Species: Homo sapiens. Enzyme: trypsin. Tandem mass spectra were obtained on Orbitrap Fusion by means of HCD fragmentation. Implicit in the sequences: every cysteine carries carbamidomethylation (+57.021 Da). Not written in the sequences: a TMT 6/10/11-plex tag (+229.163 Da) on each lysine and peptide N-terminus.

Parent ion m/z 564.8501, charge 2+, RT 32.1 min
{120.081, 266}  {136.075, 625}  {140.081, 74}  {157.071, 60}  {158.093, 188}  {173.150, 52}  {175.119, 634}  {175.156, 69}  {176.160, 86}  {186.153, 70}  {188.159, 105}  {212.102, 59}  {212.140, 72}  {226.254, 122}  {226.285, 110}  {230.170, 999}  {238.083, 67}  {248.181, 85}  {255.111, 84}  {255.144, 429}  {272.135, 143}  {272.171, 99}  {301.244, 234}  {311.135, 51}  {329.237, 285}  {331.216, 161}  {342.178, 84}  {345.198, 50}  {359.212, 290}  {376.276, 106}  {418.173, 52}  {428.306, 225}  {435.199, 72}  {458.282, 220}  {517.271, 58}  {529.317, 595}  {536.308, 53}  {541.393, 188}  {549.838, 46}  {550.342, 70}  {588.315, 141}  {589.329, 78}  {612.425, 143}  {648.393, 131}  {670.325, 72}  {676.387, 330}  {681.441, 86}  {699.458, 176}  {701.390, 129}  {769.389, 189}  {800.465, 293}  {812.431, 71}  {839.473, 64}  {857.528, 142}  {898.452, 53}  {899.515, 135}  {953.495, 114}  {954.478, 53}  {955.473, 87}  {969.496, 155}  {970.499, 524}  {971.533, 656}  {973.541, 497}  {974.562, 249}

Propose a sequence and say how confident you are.
VVLASASPR - 99%

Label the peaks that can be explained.
ion	m/z
whole tag	230.170
y1	175.119
y2-NH3	255.144
y8	800.465
b1	329.237
a1	301.244
b2	428.306
y1-NH3	158.093
b3	541.393
b5	699.458
b4	612.425
b7	857.528
y6	588.315
y7	701.390
y2	272.171
b5-H2O	681.441
y3-NH3	342.178
y5	517.271

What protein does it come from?
Probable bifunctional dTTP/UTP pyrophosphatase/methyltransferase protein (ASMTL, O95671), residues 15 to 23.

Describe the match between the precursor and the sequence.
Using the theoretical m/z of 564.8506, one obtains an error of -0.8 ppm.

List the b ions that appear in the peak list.
b1, b2, b3, b4, b5 and b7.

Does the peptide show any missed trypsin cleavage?
No site was missed.